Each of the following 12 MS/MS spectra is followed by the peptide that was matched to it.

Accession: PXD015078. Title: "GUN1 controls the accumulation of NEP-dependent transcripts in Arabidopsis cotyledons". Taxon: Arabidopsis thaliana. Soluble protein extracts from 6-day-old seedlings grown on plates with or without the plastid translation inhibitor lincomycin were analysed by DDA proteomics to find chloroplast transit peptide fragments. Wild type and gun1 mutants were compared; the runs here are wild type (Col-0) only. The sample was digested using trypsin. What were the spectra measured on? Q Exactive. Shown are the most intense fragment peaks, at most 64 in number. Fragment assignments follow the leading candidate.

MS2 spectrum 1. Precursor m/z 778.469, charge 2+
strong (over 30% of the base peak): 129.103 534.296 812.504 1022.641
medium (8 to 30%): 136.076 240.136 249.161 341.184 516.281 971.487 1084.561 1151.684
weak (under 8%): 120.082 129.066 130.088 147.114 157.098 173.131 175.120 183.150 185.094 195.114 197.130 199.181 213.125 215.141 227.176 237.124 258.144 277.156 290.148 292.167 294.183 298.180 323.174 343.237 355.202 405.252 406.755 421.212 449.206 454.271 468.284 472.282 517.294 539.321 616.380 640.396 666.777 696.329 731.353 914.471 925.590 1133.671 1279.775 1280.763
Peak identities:
* 1022.641 = y9
* 812.504 = y7
* 534.296 = b4
* 1151.684 = y10
* 249.161 = a2
* 136.076 = immonium Y
* 240.136 = KE-H2O internal
* 516.281 = b4-H2O
* 292.167 = YK internal
* 258.144 = KE internal
* 175.120 = y1
* 421.212 = YKE internal
* 1279.775 = y11
* 405.252 = b3
* 640.396 = y11++
* 925.590 = y8
* 406.755 = y7++
* 468.284 = KEPI internal
* 277.156 = b2
* 1133.671 = y10-H2O
* 197.130 = PV internal
* 355.202 = KEP internal
* 539.321 = PVTQL internal
* 616.380 = y5
* 298.180 = PVT internal
Best candidate: LYKEPIPVTQLVR
Match confidence: confident, 99%
Modifications: none; Molecular formula: C73H122N18O19; Calculated mass: 1554.9134 Da; Intensity explained: 65%; Backbone bonds with an ion: 7 of 12; Order taken from the database: L1-Y2, P7-V8, T9-V12

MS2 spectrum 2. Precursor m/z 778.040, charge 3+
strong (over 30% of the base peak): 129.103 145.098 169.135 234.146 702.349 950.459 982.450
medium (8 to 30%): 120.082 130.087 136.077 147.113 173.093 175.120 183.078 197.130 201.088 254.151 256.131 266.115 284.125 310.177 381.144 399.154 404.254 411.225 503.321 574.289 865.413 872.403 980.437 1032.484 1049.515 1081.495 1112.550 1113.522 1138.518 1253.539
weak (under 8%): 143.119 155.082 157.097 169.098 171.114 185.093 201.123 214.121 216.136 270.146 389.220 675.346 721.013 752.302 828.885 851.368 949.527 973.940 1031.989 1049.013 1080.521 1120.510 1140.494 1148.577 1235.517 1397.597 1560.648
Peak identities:
* 982.450 = y18++
* 129.103 = y1-H2O
* 234.146 = y2
* 145.098 = a2
* 147.113 = y1
* 136.077 = immonium Y
* 503.321 = y5
* 130.087 = y1-NH3
* 1113.522 = y10
* 254.151 = PVG internal
* 404.254 = y4
* 173.093 = b2
* 872.403 = y16++
* 1032.484 = y19++ 13C
* 828.885 = y15++
* 1120.510 = b11
* 1031.989 = y19++
* 270.146 = b3
* 155.082 = b2-H2O
* 973.940 = y18-NH3++
* 1080.521 = y20++
* 216.136 = y2-H2O
Best candidate: TAPVGYSYGSHVM[Oxidation]QYGDVGISK
Match confidence: confident, 99%
Modifications: oxidation on M13; Molecular formula: C103H154N26O34S; Calculated mass: 2331.0841 Da; Intensity explained: 38%; Backbone bonds with an ion: 11 of 21; Order taken from the database: T1-A2, G5-Y6, Y8-H11, M13-D17, G19-I20

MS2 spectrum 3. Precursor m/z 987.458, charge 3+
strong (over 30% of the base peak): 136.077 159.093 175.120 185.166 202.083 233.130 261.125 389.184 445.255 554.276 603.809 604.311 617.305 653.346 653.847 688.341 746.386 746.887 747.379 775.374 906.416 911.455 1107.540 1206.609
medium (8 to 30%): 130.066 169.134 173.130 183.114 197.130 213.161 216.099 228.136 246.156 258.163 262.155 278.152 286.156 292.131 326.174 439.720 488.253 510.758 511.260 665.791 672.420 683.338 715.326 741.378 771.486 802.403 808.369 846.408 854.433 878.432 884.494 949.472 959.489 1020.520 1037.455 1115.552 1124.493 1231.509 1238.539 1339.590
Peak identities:
* 775.374 = y8
* 906.416 = y9
* 136.077 = immonium Y
* 617.305 = y6
* 445.255 = y4
* 175.120 = y1
* 688.341 = y7
* 1124.493 = y11
* 326.174 = PVE internal
* 1238.539 = y12
* 1037.455 = y10
* 683.338 = b7
* 846.408 = b8
* 1339.590 = y13
* 216.099 = SAG internal
* 1115.552 = b11-H2O
* 959.489 = b9
* 246.156 = y2
Best candidate: TPAEVNAYLSSPVEYTNSMMSAGDAQAR
Match confidence: confident, 99%
Modifications: none; Molecular formula: C124H194N34O46S2; Calculated mass: 2959.3328 Da; Intensity explained: 28%; Backbone bonds with an ion: 14 of 27; Order taken from the database: T1-A7, S10-Y15, G23-D24, A25-Q26

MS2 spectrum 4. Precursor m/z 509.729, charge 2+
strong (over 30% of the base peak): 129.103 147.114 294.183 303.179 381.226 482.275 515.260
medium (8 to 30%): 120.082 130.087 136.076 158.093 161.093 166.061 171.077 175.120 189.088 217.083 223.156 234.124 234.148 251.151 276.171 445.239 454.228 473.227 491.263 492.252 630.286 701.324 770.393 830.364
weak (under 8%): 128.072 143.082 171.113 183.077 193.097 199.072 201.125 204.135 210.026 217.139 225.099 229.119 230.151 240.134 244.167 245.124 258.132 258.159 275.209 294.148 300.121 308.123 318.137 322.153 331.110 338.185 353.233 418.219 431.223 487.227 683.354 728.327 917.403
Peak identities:
* 515.260 = y4
* 303.179 = y2
* 175.120 = y1
* 161.093 = a2
* 189.088 = b2
* 171.077 = b2-H2O
* 701.324 = y6
* 830.364 = y7
* 630.286 = y5
* 158.093 = y1-NH3
* 300.121 = b3-H2O
* 917.403 = y8
* 258.132 = y4++
Best candidate: TSEADPDQR
Match confidence: confident, 99%
Modifications: none; Molecular formula: C39H63N13O19; Calculated mass: 1017.4363 Da; Intensity explained: 26%; Backbone bonds with an ion: 7 of 8; Order taken from the database: P6-D7

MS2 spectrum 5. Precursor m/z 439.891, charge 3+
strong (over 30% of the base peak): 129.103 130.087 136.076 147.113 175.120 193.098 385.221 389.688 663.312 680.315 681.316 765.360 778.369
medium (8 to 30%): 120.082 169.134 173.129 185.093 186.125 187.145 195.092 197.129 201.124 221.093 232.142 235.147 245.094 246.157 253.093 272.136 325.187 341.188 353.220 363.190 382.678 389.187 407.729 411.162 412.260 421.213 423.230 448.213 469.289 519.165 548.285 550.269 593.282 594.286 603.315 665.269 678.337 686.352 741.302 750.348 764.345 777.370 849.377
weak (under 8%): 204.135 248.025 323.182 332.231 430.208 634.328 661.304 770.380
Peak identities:
* 129.103 = y1-H2O
* 136.076 = immonium Y
* 663.312 = b5
* 147.113 = y1
* 130.087 = y1-NH3
* 385.221 = b3
* 849.377 = b7
* 272.136 = b2
* 548.285 = b4
* 469.289 = y4
* 235.147 = y4++
* 770.380 = y7
* 323.182 = HGK internal
* 332.231 = y3
Best candidate: RDLYDADHGKK
Match confidence: confident, 99%
Modifications: none; Molecular formula: C56H88N18O19; Calculated mass: 1316.6473 Da; Intensity explained: 35%; Backbone bonds with an ion: 7 of 10; Order taken from the database: R1-D2, A6-D7, G9-K10

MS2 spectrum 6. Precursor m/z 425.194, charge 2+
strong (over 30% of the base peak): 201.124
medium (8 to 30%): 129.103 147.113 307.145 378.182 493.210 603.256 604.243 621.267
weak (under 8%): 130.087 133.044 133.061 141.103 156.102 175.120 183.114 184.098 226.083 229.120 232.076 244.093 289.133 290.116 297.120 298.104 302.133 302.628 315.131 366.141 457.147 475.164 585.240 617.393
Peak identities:
* 201.124 = a2
* 604.243 = y5-NH3
* 621.267 = y5
* 307.145 = y2
* 378.182 = y3
* 493.210 = y4
* 603.256 = y5-H2O
* 129.103 = y1-H2O
* 147.113 = y1
* 133.044 = immonium C(cam)
* 130.087 = y1-NH3
* 229.120 = b2
* 315.131 = QDA internal
* 475.164 = QDAC[Carbamidomethyl] internal
* 302.133 = y5-H2O++
* 244.093 = QD internal
* 289.133 = y2-H2O
* 232.076 = AC[Carbamidomethyl] internal
* 290.116 = y2-NH3
* 302.628 = y5-NH3++
Best candidate: DIQDAC[Carbamidomethyl]K
Match confidence: confident, 99%
Modifications: carbamidomethylation on C6; Molecular formula: C33H56N10O14S; Calculated mass: 848.3698 Da; Intensity explained: 87%; Backbone bonds with an ion: 5 of 6; Order taken from the database: D1-I2

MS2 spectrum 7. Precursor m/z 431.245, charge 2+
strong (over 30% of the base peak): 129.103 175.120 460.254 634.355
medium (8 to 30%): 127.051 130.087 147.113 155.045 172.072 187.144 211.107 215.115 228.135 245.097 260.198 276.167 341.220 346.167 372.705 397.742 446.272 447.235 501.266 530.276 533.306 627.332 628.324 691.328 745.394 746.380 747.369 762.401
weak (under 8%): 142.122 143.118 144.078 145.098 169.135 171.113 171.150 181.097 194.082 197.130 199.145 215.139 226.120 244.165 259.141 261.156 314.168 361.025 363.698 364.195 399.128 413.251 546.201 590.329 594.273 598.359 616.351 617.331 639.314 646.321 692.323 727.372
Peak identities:
* 634.355 = y6
* 175.120 = y1
* 533.306 = y5
* 228.135 = b2
* 745.394 = y7-NH3
* 372.705 = y7-H2O++
* 446.272 = y4
* 211.107 = b2-NH3
* 276.167 = y2
* 259.141 = y2-NH3
* 616.351 = y6-H2O
* 617.331 = y6-NH3
Best candidate: VQTSGITR
Match confidence: confident, 99%
Modifications: none; Molecular formula: C35H64N12O13; Calculated mass: 860.4716 Da; Intensity explained: 33%; Backbone bonds with an ion: 5 of 7; Order taken from the database: V1-Q2, G5-I6

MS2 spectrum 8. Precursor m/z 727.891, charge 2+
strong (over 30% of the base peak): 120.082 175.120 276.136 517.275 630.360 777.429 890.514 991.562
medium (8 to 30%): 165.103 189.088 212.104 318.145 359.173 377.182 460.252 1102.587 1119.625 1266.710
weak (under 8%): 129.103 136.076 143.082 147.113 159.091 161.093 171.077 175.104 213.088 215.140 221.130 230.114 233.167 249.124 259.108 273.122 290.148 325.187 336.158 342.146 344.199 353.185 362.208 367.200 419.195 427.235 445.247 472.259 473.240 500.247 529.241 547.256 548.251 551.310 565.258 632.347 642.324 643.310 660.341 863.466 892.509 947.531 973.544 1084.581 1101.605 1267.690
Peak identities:
* 777.429 = y7
* 120.082 = immonium F
* 991.562 = y9
* 517.275 = y5
* 890.514 = y8
* 630.360 = y6
* 175.120 = y1
* 276.136 = FQ internal
* 1119.625 = y10
* 318.145 = b3-H2O
* 1102.587 = y10-NH3
* 460.252 = y4
* 189.088 = b2
* 212.104 = QT-H2O internal
* 377.182 = TFQ internal
* 359.173 = TFQ-H2O internal
* 273.122 = y2-NH3
* 230.114 = QT internal
* 171.077 = b2-H2O
* 290.148 = y2
* 551.310 = y10-H2O++
* 215.140 = TL internal
* 547.256 = b5-H2O
* 1101.605 = y10-H2O
* 161.093 = a2
* 500.247 = y5-NH3
* 221.130 = TF-CO internal
* 336.158 = b3
* 362.208 = TLF internal
* 660.341 = b6-H2O
* 973.544 = y9-H2O
* 249.124 = TF internal
* 344.199 = TLF-H2O internal
Best candidate: STFQTLFLGGIDR
Match confidence: confident, 99%
Modifications: none; Molecular formula: C66H103N17O20; Calculated mass: 1453.7565 Da; Intensity explained: 86%; Backbone bonds with an ion: 10 of 12; Order taken from the database: S1-T2, G10-I11

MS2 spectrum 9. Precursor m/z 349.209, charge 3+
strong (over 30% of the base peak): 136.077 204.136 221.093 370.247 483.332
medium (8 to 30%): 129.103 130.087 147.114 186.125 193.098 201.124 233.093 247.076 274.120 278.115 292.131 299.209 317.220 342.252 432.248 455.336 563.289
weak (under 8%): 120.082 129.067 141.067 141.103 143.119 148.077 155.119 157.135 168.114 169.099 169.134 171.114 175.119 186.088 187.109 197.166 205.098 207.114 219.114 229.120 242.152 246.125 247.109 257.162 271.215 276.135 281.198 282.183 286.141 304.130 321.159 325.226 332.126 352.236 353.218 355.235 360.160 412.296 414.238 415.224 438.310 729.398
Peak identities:
* 204.136 = y2
* 370.247 = b4
* 483.332 = b5
* 432.248 = y4
* 129.103 = y1-H2O
* 317.220 = y3
* 147.114 = y1
* 186.125 = b2
* 563.289 = y5
* 299.209 = b3
* 455.336 = a5
* 130.087 = y1-NH3
* 342.252 = a4
* 242.152 = GIA internal
* 281.198 = b3-H2O
* 352.236 = b4-H2O
* 141.103 = b3-H2O++
* 187.109 = y2-NH3
* 353.218 = b4-NH3
* 271.215 = a3
* 169.099 = b2-NH3
* 415.224 = y4-NH3
* 355.235 = GIAL internal
* 168.114 = b2-H2O
* 360.160 = LMD internal
* 729.398 = b7
* 282.183 = b3-NH3
* 414.238 = y4-H2O
* 286.141 = DIG internal
Best candidate: KGIALMDIGK
Match confidence: confident, 99%
Modifications: none; Molecular formula: C46H84N12O13S; Calculated mass: 1044.6002 Da; Intensity explained: 48%; Backbone bonds with an ion: 8 of 9; Order taken from the database: K1-G2

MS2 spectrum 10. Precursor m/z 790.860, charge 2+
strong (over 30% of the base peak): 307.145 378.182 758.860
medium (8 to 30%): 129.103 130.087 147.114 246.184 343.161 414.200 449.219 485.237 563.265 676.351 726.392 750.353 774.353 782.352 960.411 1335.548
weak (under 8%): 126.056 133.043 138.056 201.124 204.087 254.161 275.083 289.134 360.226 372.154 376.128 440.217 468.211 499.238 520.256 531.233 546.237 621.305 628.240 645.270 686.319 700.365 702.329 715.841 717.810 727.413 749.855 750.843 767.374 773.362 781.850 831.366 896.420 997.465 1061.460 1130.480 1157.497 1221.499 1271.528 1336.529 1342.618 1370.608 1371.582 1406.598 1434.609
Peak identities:
* 758.860 = parent-CH4SO++
* 147.114 = y1
* 343.161 = b6-NH3++
* 750.353 = y6
* 129.103 = y1-H2O
* 130.087 = y1-NH3
* 960.411 = b8
* 782.352 = parent-NH3++
* 246.184 = y2
* 1335.548 = b11
* 896.420 = b8-CH4SO
* 997.465 = b9-CH4SO
* 531.233 = b9++
* 1061.460 = b9
* 781.850 = parent-H2O++
* 831.366 = b7
* 360.226 = y3
* 254.161 = b2
* 1406.598 = y12-H2O
* 1221.499 = b10
* 133.043 = immonium C(cam)
* 621.305 = y5
* 717.810 = b12++
* 520.256 = y4
* 767.374 = b7-CH4SO
* 1434.609 = b12
* 702.329 = b6
* 1370.608 = b12-CH4SO
* 376.128 = TC[Carbamidomethyl]N internal
* 1157.497 = b10-CH4SO
Best candidate: RPETAM[Oxidation]EETC[Carbamidomethyl]NVK
Match confidence: confident, 99%
Modifications: oxidation on M6 and carbamidomethylation on C10; Molecular formula: C62H105N19O25S2; Calculated mass: 1579.6970 Da; Intensity explained: 47%; Backbone bonds with an ion: 8 of 12; Order taken from the database: R1-P2, E3-M6

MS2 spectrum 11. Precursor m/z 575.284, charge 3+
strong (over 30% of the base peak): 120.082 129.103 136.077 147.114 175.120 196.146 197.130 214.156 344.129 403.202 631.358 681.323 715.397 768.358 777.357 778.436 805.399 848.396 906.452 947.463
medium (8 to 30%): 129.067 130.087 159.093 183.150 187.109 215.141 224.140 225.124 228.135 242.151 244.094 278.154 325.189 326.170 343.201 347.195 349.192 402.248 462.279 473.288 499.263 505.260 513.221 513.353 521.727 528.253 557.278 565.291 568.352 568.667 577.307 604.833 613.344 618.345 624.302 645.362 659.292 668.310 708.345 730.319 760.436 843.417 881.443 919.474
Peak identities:
* 768.358 = y8
* 681.323 = y7
* 147.114 = y1
* 129.103 = a2
* 136.077 = immonium Y
* 130.087 = y1-NH3
* 499.263 = b5
* 881.443 = y9
* 730.319 = b7
* 624.302 = y6
* 843.417 = b8
* 659.292 = b6
* 347.195 = y3
Best candidate: VGDQVC[Carbamidomethyl]ALLSGGGYAEK
Match confidence: confident, 99%
Modifications: carbamidomethylation on C6; Molecular formula: C73H118N20O26S; Calculated mass: 1722.8247 Da; Intensity explained: 21%; Backbone bonds with an ion: 9 of 16; Order taken from the database: V1-V5, G12-Y14, A15-E16

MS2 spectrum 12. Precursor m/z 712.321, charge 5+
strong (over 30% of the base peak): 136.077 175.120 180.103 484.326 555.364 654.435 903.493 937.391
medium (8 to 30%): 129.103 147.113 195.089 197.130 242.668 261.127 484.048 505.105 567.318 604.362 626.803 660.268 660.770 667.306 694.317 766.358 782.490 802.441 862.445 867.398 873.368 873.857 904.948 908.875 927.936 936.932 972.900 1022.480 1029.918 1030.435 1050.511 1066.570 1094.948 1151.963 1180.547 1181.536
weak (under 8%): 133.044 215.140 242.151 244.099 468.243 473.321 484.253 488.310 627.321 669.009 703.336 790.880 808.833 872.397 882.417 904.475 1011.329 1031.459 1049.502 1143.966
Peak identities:
* 484.326 = y4
* 555.364 = y5
* 654.435 = y6
* 175.120 = y1
* 937.391 = b16++
* 972.900 = b17++
* 873.368 = b14++
* 908.875 = b15++
* 782.490 = y7
* 242.668 = y4++
* 1029.918 = b18++
* 1151.963 = b20++
* 808.833 = b13++
Best candidate: [Acetyl]-ATNEPEHEHRDEEEAGANEDEDTGAQVAPIVR
Match confidence: probable, 90%
Modifications: acetylation on the N-terminus; Molecular formula: C144H221N45O61; Calculated mass: 3556.5575 Da; Intensity explained: 42%; Backbone bonds with an ion: 12 of 31; Order taken from the database: A1-E13, E19-D20, E21-A25, P29-V31